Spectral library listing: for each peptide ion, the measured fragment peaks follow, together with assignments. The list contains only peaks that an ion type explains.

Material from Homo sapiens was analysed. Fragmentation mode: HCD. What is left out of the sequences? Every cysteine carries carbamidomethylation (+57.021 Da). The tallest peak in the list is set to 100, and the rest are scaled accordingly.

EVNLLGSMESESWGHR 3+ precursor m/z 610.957
(110.072 4.0) <imm H>
(175.120 23.9) <y1>
(200.141 35.5) <int NL-CO>
(201.124 68.6) <a2>
(211.109 27.7) <b2-H2O>
(228.135 12.9) <int NL>
(229.119 10.3) <b2>
(258.147 7.5) <int LGS>
(261.089 5.1) <int ME>
(312.178 7.0) <y2>
(325.152 100.0) <b3-H2O>
(341.219 7.0) <int NLL>
(343.162 9.8) <b3>
(369.200 35.2) <y3>
(438.236 14.3) <b4-H2O>
(555.284 28.1) <y4>
(559.746 9.2) <y9++>
(622.758 13.4) <y11-H2O++>
(631.765 53.2) <y11++>
(642.308 52.5) <y5>
(688.309 29.7) <y12++>
(771.355 28.8) <y6>
(858.389 80.9) <y7>
(987.436 57.0) <y8>
(1262.530 27.9) <y11>
(1375.599 10.8) <y12>
ID confidence: 99%

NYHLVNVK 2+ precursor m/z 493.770
(110.071 36.7) <imm H>
(129.102 30.1) <y1-H2O>
(130.086 20.9) <y1-NH3>
(136.075 30.0) <imm Y>
(147.112 34.2) <y1>
(185.165 3.2) <int LV-CO>
(186.123 4.2) <int VN-CO>
(213.159 2.5) <int LV>
(214.118 8.1) <int VN>
(223.155 9.1) <int HL-CO>
(228.170 3.1) <y2-H2O>
(246.181 14.9) <y2>
(250.118 73.3) <a2>
(251.150 19.7) <int HL>
(261.086 6.2) <b2-NH3>
(273.133 3.1) <int YH-CO>
(278.114 5.6) <b2>
(301.128 13.5) <int YH>
(313.186 3.0) <int VNV>
(327.202 14.6) <int LVN>
(343.197 7.2) <y3-NH3>
(350.218 7.8) <int HLV>
(355.221 100.0) <y6++>
(360.221 28.6) <y3>
(371.186 2.9) <b6++>
(397.161 22.6) <b3-H2O>
(398.144 10.2) <b3-NH3>
(414.214 3.3) <int YHL>
(415.171 33.6) <b3>
(426.270 4.2) <int LVNV>
(428.241 4.3) <y7-NH3++>
(436.752 24.2) <y7++>
(459.292 39.5) <y4>
(464.261 17.2) <int HLVN>
(485.260 23.4) <precursor-NH3++>
(500.260 2.8) <a4>
(511.231 5.0) <b4-NH3>
(513.284 1.2) <int YHLV>
(528.255 16.6) <b4>
(555.354 1.9) <y5-NH3>
(572.375 67.7) <y5>
(610.296 3.5) <b5-NH3>
(627.323 14.6) <b5>
(692.413 2.6) <y6-NH3>
(709.434 73.3) <y6>
(713.371 2.0) <a6>
(724.344 7.7) <b6-NH3>
(741.366 19.4) <b6>
(812.437 2.1) <a7>
(823.412 3.0) <b7-NH3>
(840.434 8.9) <b7>
(872.500 3.7) <y7>
ID confidence: 90%

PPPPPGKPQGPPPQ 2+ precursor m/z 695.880
(101.071 6.5) <imm Q>
(127.087 24.3) <int PG-CO>
(147.076 2.9) <y1>
(155.082 24.9) <int PG>
(167.118 22.6) <a2>
(195.113 65.2) <b2>
(226.118 2.6) <y2-H2O>
(227.103 4.8) <y2-NH3>
(244.129 26.8) <y2>
(252.135 7.5) <int PPG>
(283.176 2.6) <int PGK>
(341.182 45.3) <y3>
(349.187 2.3) <int PPPG>
(380.231 10.3) <int PPGK>
(420.224 8.6) <y4-H2O>
(438.235 24.5) <y4>
(468.752 5.4) <b10-NH3++>
(477.268 6.6) <b10++>
(477.281 7.7) <int PPPGK>
(495.256 11.0) <y5>
(501.773 14.4) <y10++>
(517.277 5.0) <b11-NH3++>
(525.789 10.9) <b11++>
(541.786 5.2) <y11-NH3++>
(550.298 80.6) <y11++>
(574.296 6.1) <int PQGPPP>
(574.338 2.2) <int PPPPGK>
(598.825 100.0) <y12++>
(647.351 79.8) <y13++>
(720.362 18.8) <y7>
(768.441 2.4) <b8>
(896.503 2.6) <b9>
(905.480 2.6) <y9>
(953.524 15.3) <b10>
(1002.538 33.6) <y10>
(1050.572 5.1) <b11>
(1099.590 35.5) <y11>
(1196.643 63.4) <y12>
(1293.700 2.5) <y13>
ID confidence: 99%

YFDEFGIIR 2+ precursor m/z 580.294
(86.097 14.5) <imm L/I>
(102.055 1.9) <imm E>
(120.081 79.6) <imm F>
(136.076 100.0) <imm Y>
(175.119 11.0) <y1>
(205.097 2.1) <int FG>
(235.108 2.1) <int FD-CO>
(245.077 3.0) <int DE>
(263.102 4.5) <int FD>
(271.175 3.8) <y2-NH3>
(283.144 50.4) <a2>
(288.203 5.9) <y2>
(311.139 7.2) <b2>
(318.181 2.1) <int FGI>
(392.146 3.1) <int FDE>
(401.285 1.1) <y3>
(426.165 5.6) <b3>
(449.169 2.0) <int DEFG>
(458.308 14.8) <y4>
(555.210 1.1) <b4>
(605.377 17.7) <y5>
(716.405 2.0) <y6-H2O>
(734.419 19.1) <y6>
(831.437 1.2) <y7-H2O>
(849.446 61.9) <y7>
(996.516 17.7) <y8>
ID confidence: 99%

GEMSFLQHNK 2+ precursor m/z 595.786
(110.071 12.7) <imm H>
(120.081 27.8) <imm F>
(129.102 33.6) <y1-H2O>
(130.086 13.5) <y1-NH3>
(147.113 22.7) <y1>
(159.076 40.1) <a2>
(187.071 53.3) <b2>
(207.113 12.5) <int SF-CO>
(219.080 13.8) <int MS>
(235.106 5.4) <int SF>
(244.130 5.4) <y2-NH3>
(252.109 6.4) <int HN>
(261.155 39.6) <y2>
(318.113 5.4) <b3>
(381.188 12.6) <y3-NH3>
(393.719 5.7) <y6++>
(398.215 61.3) <y3>
(405.143 6.8) <b4>
(437.232 20.5) <y7++>
(502.750 32.5) <y8++>
(508.261 17.9) <y4-H2O>
(509.247 23.0) <y4-NH3>
(526.278 29.1) <y4>
(586.781 6.5) <precursor-H2O++>
(622.328 31.1) <y5-NH3>
(639.357 60.8) <y5>
(786.427 63.3) <y6>
(856.435 18.3) <y7-NH3>
(873.456 100.0) <y7>
(1004.501 42.0) <y8>
ID confidence: 99%

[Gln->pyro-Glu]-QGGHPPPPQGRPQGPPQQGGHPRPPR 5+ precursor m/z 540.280
(101.072 3.1) <imm Q>
(110.072 5.3) <imm H>
(127.087 3.5) <int GP-CO>
(155.082 2.6) <int GP>
(175.120 2.7) <y1>
(226.119 6.4) <int PQ>
(279.128 2.3) <b6++>
(311.693 1.8) <y5++>
(323.172 1.0) <int PPQ>
(327.654 5.8) <b7++>
(335.147 11.0) <a4>
(363.142 34.1) <b4>
(369.225 6.5) <y3>
(408.734 3.8) <y7++>
(409.555 1.2) <y11+++>
(428.732 1.1) <y8-NH3++>
(432.200 3.1) <a5>
(437.245 25.3) <y8++>
(441.905 4.2) <y12+++>
(458.895 3.5) <b14+++>
(460.195 14.5) <b5>
(492.762 14.8) <y9-NH3++>
(501.273 44.4) <y9++>
(529.253 8.9) <a6>
(546.771 3.5) <b11++>
(556.791 14.3) <y10-NH3++>
(557.247 15.1) <b6>
(565.303 16.4) <y10++>
(605.306 4.9) <int PQGPPQ>
(605.354 5.9) <y5-NH3>
(606.992 10.6) <y17+++>
(613.829 59.7) <y11++>
(622.380 2.7) <y5>
(626.304 4.3) <a7>
(649.677 10.2) <y18+++>
(654.299 2.6) <b7>
(659.329 5.4) <b13++>
(679.321 4.7) <b14-NH3++>
(682.029 26.8) <y19+++>
(687.837 100.0) <b14++>
(714.380 2.3) <y20+++>
(736.364 3.6) <b15++>
(803.421 2.7) <y15++>
(848.925 3.5) <b17++>
ID confidence: 99%